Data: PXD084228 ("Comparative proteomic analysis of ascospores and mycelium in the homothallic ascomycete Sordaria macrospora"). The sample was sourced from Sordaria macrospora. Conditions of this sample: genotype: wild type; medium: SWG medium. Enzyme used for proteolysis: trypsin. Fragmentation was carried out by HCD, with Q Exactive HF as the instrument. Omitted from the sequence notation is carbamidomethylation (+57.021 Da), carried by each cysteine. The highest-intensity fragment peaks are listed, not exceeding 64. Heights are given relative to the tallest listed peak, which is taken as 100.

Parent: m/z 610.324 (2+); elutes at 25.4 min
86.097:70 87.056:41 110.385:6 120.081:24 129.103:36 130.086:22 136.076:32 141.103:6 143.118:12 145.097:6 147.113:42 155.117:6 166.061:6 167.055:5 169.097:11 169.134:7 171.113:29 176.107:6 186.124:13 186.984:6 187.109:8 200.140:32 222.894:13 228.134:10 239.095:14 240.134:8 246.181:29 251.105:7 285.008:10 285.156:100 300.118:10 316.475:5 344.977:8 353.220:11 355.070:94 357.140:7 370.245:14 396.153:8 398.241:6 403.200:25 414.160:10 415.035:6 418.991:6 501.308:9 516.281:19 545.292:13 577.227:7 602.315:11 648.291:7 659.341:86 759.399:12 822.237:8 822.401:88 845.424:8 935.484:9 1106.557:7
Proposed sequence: LGNLYGGPSDVK
Assignment confidence: 0.99
PTMs: none
Calculated mass: 1218.6245 Da
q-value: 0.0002
From protein: cAMP-dependent protein kinase (SMACR_07080, A0A8S8ZHK5)
Location: 462-473
Peak labels: 86.097: Imm-L/I, 87.056: Imm-N, 129.103: y1-H2O, 130.086: y1-NH3, 136.076: Imm-Y, 143.118: a2, 147.113: y1, 171.113: b2, 200.140: internal NL-CO, 228.134: internal NL, 246.181: y2, 285.156: b3, 300.118: internal PSD, 357.140: internal GPSD, 370.245: a4, 398.241: b4, 545.292: y5, 602.315: y6, 659.341: y7, 822.401: y8, 935.484: y9, 1106.557: y11